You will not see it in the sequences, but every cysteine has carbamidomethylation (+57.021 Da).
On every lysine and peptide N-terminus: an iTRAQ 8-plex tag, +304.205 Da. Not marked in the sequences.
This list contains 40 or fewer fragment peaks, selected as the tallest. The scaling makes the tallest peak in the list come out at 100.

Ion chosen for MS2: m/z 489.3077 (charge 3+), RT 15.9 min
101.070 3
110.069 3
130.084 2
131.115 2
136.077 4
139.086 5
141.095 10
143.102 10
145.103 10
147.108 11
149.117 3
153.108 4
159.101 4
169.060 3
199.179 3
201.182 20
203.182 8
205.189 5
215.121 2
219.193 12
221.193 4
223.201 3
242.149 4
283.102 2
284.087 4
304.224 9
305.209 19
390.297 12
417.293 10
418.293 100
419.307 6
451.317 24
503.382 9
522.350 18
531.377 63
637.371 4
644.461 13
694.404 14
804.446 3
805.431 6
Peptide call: LILQGDAK (confidence 99%)
Elemental formula: C52[13C]14H116N16[15N]2O18
Precursor error: -7.7 ppm
Matched intensity: 65%
Cleavages seen: 7 of 7
Precursor neutral mass: 1464.901 Da
Peptide ends: one end was not made by the enzyme
Ion assignments: immonium Q = 101.070, internal LQ = 242.149, intact tag = 305.209, a1 = 390.297, b1 = 418.293, y1 = 451.317, a2 = 503.382, y2 = 522.350, b2 = 531.377, y3 = 637.371, b3 = 644.461, y4 = 694.404, y5-H2O = 804.446, y5-NH3 = 805.431

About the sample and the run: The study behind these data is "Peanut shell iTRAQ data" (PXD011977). Sample: Arachis hypogaea. Sample details: run type: fraction series; material: shell; extract: high-pH reversed-phase peptide fraction; itraq channels: mixed treatment conditions. The digest was prepared with trypsin. These spectra were measured on TripleTOF 5600.